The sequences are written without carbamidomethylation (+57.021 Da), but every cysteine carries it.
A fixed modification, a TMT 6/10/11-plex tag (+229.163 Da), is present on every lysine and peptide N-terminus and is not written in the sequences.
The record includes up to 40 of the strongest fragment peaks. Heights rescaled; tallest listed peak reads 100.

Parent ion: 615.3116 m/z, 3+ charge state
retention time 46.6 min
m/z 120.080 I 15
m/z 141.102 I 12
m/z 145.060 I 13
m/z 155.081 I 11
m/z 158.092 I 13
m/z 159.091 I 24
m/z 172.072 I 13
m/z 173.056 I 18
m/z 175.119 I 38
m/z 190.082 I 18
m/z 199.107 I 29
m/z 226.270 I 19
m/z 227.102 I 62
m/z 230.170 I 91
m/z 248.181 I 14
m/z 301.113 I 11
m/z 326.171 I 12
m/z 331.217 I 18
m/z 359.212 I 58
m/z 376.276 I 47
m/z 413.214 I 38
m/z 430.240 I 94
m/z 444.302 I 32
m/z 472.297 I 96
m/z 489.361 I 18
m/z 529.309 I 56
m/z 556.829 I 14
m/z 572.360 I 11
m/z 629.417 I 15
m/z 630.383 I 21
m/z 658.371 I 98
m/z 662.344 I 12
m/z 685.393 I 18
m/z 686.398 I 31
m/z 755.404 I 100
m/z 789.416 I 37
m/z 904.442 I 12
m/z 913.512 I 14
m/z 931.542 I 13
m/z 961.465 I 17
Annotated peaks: 175.12 y1 +R, 430.24 y4 +PGT, 529.31 y5 +V, 755.40 y7 +PE, 359.21 b1 +E, 472.30 b2 +I, 658.37 b3 +W, 789.42 b4 +M, 904.44 b5 +N[Deamidated], 961.47 b6 +G, 158.09 y1-NH3, 413.21 y4-NH3, 331.22 a1, 444.30 a2, 630.38 a3, 145.06 int. N[Deamidated]G-CO, 155.08 int. PG, 173.06 int. N[Deamidated]G, 199.11 int. PE-CO, 227.10 int. PE, 301.11 int. N[Deamidated]GQ, 326.17 int. PEV, 159.09 Imm-W, 230.17 tag ion
Shortlist:
#1 EIWMN[Deamidated]GQPEVPGTR | 99%
Molecular formula: C78[13C]4H127N20[15N]O25S
Mass error: -0.4 ppm
Share of listed intensity explained: 78%
Backbone bonds with an ion: 10 of 13
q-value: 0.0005
Source protein: Protein eva-1 homolog A (EVA1A, Q9H8M9)
Position in protein: 133-146
Taxon: Homo sapiens
Observed mass: 1842.913 Da

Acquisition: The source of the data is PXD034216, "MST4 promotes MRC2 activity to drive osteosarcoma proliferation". The sample analysed here came from Homo sapiens. Conditions of this sample: strain: SaOS-2; material: osteosarcoma cells; tmt mix: MST4 overexpression and empty vector control, three replicates each. Protease used: trypsin. Fragmentation by HCD; spectra measured on Orbitrap Fusion.